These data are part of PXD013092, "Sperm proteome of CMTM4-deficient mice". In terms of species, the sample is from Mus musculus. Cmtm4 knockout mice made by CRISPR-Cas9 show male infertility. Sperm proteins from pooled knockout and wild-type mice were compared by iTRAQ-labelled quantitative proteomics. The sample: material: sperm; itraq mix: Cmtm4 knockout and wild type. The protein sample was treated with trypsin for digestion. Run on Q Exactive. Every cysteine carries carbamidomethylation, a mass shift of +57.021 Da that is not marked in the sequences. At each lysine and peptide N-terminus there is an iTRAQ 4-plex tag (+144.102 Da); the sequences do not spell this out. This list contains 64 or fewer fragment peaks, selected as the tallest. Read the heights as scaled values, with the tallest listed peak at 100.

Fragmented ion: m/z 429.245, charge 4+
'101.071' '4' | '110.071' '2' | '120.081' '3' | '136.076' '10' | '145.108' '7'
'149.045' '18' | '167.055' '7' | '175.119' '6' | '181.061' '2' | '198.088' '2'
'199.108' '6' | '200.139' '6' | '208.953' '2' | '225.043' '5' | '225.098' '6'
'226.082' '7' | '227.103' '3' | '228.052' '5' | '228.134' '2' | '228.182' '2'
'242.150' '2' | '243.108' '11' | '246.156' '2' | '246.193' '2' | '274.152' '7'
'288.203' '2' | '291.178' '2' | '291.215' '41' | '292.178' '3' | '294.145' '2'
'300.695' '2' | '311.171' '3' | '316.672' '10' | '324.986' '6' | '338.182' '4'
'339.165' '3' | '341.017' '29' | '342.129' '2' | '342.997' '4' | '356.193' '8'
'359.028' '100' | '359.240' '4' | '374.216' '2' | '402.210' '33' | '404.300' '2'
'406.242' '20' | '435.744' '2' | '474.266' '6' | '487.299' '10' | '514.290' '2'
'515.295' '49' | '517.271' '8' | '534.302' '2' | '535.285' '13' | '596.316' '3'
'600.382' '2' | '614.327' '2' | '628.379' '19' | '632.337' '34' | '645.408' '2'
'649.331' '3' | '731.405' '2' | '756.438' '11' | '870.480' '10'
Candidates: {"EQLIQNLVPEDK": "confident, 99%"}
Modifications: only the fixed ones; Molecular formula: C70[13C]6H128N18[15N]2O24; Calculated monoisotopic mass: 1712.9552 Da; Intensity explained: 55%; Bond coverage: 11 of 11; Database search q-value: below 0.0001; From protein: L-lactate dehydrogenase C chain (Ldhc, P00342); Species: Mus musculus; Precursor neutral mass: 1712.951 Da; Residues the ladder does not order: none
Peaks accounted for:
m/z 291.215: y1+
m/z 406.242: y2+
m/z 535.285: y3+
m/z 632.337: y4+
m/z 316.672: y4++
m/z 731.405: y5+
m/z 274.152: b1+
m/z 402.210: b2+
m/z 515.295: b3+
m/z 628.379: b4+
m/z 756.438: b5+
m/z 870.480: b6+
m/z 517.271: y3-H2O+
m/z 614.327: y4-H2O+
m/z 246.156: a1+
m/z 374.216: a2+
m/z 487.299: a3+
m/z 600.382: a4+
m/z 199.108: int PE-CO
m/z 200.139: int NL-CO
m/z 227.103: int PE
m/z 228.134: int NL
m/z 242.150: int QL
m/z 243.108: int QN
m/z 342.129: int PED
m/z 356.193: int IQN
m/z 101.071: immonium Q
m/z 145.108: tag ion